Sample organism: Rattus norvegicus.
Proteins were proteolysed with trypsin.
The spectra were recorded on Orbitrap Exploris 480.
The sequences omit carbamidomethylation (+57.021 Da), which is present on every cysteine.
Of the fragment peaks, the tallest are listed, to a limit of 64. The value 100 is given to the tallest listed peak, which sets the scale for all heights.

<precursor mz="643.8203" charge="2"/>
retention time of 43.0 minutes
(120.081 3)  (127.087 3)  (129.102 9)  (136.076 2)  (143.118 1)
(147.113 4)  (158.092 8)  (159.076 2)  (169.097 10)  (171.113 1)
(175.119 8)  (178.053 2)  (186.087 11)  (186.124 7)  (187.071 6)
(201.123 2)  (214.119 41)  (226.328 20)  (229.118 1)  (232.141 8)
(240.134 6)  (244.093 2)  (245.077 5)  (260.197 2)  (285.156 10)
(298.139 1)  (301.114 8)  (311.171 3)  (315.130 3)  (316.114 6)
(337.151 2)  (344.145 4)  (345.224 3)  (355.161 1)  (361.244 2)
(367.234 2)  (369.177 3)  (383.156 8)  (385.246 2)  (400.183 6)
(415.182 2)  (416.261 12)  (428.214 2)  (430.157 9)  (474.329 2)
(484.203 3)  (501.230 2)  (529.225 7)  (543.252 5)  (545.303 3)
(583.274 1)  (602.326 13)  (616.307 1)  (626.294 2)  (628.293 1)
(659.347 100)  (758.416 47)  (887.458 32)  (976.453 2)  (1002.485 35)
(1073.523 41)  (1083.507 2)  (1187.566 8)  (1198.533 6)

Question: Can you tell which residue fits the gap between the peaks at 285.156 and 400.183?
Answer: The residue matching the gap of 115.027 is aspartate (D), residue mass 115.027.

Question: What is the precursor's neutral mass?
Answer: 1285.626 Da; that is (m/z − 1.00728) times 2.

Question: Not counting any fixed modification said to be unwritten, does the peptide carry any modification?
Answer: Yes, the following: deamidation on N5.

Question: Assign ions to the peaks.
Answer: 175.119 = y1 +R; 232.141 = y2 +G; 345.224 = y3 +L; 416.261 = y4 +A; 545.303 = y5 +E; 887.458 = y9; 1002.485 = y10 +D; 1073.523 = y11 +A; 1187.566 = y12 +N; 214.119 = b2 +VN; 285.156 = b3 +A; 400.183 = b4 +D; 158.092 = y1-NH3; 383.156 = b4-NH3; 186.124 = a2; 143.118 = internal LG-CO; 159.076 = internal AD-CO; 171.113 = internal LG; 186.087 = internal NA; 187.071 = internal AD; 301.114 = internal NAD

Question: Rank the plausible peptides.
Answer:
1) VNADN[+0.9840]VGAEALGR, very likely, 90%

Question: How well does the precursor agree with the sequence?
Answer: Expected m/z 643.8204; deviation -0.2 ppm.

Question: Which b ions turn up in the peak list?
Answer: b2, b3 and b4.

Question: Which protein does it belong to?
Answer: Hemoglobin subunit beta-2 (P11517), residues 19 to 31.